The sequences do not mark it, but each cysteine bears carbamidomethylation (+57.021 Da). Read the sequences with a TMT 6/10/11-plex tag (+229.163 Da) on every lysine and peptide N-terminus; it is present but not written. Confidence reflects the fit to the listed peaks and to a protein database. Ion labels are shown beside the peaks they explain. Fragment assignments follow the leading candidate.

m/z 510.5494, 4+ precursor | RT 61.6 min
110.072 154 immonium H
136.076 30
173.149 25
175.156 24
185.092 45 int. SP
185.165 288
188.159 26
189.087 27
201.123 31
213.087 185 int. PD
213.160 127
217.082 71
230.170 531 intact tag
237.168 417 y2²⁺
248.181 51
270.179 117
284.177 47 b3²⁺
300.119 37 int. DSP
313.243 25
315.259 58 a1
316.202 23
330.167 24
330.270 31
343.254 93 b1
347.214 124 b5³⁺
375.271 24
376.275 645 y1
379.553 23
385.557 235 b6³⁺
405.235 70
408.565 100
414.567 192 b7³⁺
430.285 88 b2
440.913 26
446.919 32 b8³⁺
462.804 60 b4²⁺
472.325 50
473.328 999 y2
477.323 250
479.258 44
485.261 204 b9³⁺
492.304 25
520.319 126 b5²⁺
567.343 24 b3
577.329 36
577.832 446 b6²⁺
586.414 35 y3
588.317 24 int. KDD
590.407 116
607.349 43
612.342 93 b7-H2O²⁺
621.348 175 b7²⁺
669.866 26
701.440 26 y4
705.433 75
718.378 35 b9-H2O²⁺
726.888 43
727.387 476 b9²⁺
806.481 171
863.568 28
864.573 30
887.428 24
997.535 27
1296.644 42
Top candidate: LSHKDDSPDLPK (0.99)
Mods: only the fixed ones
Molecular formula: C82[13C]12H154N19[15N]3O27
Calculated monoisotopic mass: 2038.1667 Da
Precursor error: +0.9 ppm
Explained intensity: 72%
Protein's organism: Bos taurus
Measured neutral mass: 2038.168 Da
Order taken from the database: none

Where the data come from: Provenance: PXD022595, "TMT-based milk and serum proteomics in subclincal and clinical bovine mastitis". Sample: Bos taurus. Sample conditions: material: serum. Proteins were digested with trypsin. Spectra from Q Exactive.